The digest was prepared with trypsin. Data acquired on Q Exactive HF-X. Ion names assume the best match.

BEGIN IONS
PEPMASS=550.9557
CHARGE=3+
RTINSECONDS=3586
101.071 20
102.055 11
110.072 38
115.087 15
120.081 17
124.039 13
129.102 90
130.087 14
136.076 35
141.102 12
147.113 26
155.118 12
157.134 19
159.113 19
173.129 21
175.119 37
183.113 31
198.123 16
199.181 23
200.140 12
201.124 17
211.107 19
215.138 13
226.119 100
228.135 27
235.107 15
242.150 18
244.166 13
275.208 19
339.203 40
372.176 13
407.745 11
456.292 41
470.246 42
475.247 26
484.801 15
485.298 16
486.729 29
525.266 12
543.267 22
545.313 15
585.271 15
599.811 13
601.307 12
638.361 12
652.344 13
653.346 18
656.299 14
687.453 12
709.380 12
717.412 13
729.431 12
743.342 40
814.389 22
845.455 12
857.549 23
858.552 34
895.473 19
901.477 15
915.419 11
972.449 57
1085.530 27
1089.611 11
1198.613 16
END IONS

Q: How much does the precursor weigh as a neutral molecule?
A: Mass (neutral) 1649.845 Da, computed as (m/z − 1.00728) × 3.

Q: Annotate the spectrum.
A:
175.119 → y1
470.246 → y4
585.271 → y5
743.342 → y7
372.176 → y7²⁺
814.389 → y8
915.419 → y9
972.449 → y10
486.729 → y10²⁺
1085.530 → y11
543.267 → y11²⁺
1198.613 → y12
599.811 → y12²⁺
475.247 → y14³⁺
228.135 → b2
211.107 → b2-NH3
200.140 → a2
339.203 → int. PQI
101.071 → Imm-Q
110.072 → Imm-H

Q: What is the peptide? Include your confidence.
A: LNPQIIGTASADHSAR
Assignment confidence: 0.99
Other possibilities: none found